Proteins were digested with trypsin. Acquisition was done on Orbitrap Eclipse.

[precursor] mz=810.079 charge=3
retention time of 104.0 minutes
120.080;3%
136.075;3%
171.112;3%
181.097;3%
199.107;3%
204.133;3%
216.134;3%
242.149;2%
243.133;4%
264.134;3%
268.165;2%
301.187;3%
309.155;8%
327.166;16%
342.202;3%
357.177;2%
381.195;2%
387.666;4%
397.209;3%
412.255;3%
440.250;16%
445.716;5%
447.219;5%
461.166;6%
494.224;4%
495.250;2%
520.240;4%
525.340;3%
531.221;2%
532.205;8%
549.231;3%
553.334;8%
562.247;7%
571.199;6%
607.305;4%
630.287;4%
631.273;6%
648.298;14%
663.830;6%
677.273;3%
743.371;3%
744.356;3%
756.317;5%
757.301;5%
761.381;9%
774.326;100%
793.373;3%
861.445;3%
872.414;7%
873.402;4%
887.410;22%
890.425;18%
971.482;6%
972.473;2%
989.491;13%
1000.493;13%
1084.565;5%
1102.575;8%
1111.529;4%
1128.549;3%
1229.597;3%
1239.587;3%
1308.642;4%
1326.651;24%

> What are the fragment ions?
{"136.075": "imm(Y)", "171.112": "internal AV", "181.097": "internal PT-H2O", "199.107": "internal PT", "204.133": "y2", "242.149": "internal QL", "243.133": "internal IE", "264.134": "a2", "309.155": "internal PTQ-H2O", "327.166": "internal PTQ", "342.202": "internal VIE", "357.177": "internal ADAV", "387.666": "y7++", "440.250": "internal LPTQ", "447.219": "y4", "461.166": "b4-NH3", "531.221": "b5-H2O", "532.205": "b5-NH3", "549.231": "b5", "553.334": "internal PTQLI", "562.247": "y5", "571.199": "internal PDDNE", "630.287": "b6-H2O", "631.273": "b6-NH3", "648.298": "b6", "663.830": "y12++", "677.273": "y6", "743.371": "b7-H2O", "744.356": "b7-NH3", "756.317": "y7-H2O", "757.301": "y7-NH3", "761.381": "b7", "774.326": "y7", "872.414": "b8-H2O", "873.402": "b8-NH3", "887.410": "y8", "890.425": "b8", "971.482": "b9-H2O", "972.473": "b9-NH3", "989.491": "b9", "1000.493": "y9", "1084.565": "b10-H2O", "1102.575": "b10", "1111.529": "y10-NH3", "1128.549": "y10", "1229.597": "y11", "1308.642": "y12-H2O", "1326.651": "y12"}

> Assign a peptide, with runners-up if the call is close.
QYADAVIEVLPTQLIPDDNEGK
Confidence in the match: 99%

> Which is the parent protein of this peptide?
Phosphoribulokinase (KIW84_024088, A0A9D4YIG8, Pisum sativum), residues 250 to 271; number of other genes with the same peptide: 1.

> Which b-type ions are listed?
b5, b6, b7, b8, b9 and b10.